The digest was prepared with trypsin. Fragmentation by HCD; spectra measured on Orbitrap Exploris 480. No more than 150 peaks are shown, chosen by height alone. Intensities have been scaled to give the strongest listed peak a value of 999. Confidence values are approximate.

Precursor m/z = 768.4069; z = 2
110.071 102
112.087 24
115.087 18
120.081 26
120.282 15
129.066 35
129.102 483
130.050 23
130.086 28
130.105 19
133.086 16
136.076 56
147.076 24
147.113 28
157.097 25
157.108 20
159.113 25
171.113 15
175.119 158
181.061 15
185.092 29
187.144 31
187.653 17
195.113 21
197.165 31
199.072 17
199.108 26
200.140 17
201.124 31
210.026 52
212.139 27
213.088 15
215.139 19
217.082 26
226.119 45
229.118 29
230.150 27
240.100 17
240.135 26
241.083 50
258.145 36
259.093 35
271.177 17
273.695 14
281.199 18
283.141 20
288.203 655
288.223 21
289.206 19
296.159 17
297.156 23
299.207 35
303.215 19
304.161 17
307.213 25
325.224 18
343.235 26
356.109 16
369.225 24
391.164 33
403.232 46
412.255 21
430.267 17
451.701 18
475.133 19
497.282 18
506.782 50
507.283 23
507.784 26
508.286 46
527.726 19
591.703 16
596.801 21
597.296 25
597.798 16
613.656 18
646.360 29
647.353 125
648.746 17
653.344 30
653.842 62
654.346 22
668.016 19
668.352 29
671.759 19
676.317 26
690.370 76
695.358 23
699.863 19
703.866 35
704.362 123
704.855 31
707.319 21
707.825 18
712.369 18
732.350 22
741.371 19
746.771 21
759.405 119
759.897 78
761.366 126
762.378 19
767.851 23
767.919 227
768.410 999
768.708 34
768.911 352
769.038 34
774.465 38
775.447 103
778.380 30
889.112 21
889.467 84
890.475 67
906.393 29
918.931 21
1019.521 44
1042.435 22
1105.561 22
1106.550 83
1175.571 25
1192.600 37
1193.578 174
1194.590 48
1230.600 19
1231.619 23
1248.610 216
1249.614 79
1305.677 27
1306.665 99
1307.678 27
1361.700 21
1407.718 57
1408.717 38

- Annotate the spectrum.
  [(112.087, "imm. R-NH3"), (120.081, "imm. F"), (157.108, "y1-H2O"), (175.119, "y1"), (187.144, "int TI-CO"), (199.072, "int SE-H2O"), (201.124, "int IS"), (212.139, "b2-H2O"), (215.139, "int TI"), (217.082, "int SE"), (229.118, "int N[Deamidated]L"), (230.150, "b2"), (271.177, "y2-NH3"), (288.203, "y2"), (289.206, "y2 isotope"), (325.224, "b3-H2O"), (343.235, "b3"), (403.232, "y3"), (412.255, "b4-H2O"), (430.267, "b4"), (597.296, "y10++"), (597.798, "y10++ isotope"), (647.353, "y5"), (653.842, "y11++"), (654.346, "y11++ isotope"), (695.358, "y12-H2O++"), (704.362, "y12++"), (759.405, "parent-H2O++"), (759.897, "parent-NH3++"), (761.366, "b7"), (768.410, "parent++"), (768.911, "parent++ isotope"), (775.447, "y6"), (889.467, "b8"), (890.475, "b8 isotope"), (1019.521, "y8"), (1106.550, "y9"), (1175.571, "y10-H2O"), (1193.578, "y10"), (1194.590, "y10 isotope"), (1230.600, "b11-H2O"), (1248.610, "b11"), (1249.614, "b11 isotope"), (1306.665, "y11"), (1307.678, "y11 isotope"), (1361.700, "b12"), (1407.718, "y12"), (1408.717, "y12 isotope")]

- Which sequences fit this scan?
  KTISSEDKPFN[Deamidated]LR (almost certain, 99%)

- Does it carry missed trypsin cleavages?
  The missed-cleavage count is 1, with no cut after K1.

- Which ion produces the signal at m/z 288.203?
  The signal at m/z 288.203 corresponds to y2, namely the last 2 residues (LR), charge 1+.

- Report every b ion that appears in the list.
  b2, b3, b4, b7, b8, b11 and b12.

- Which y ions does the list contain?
  y1, y2, y3, y5, y6, y8, y9, y10, y11 and y12.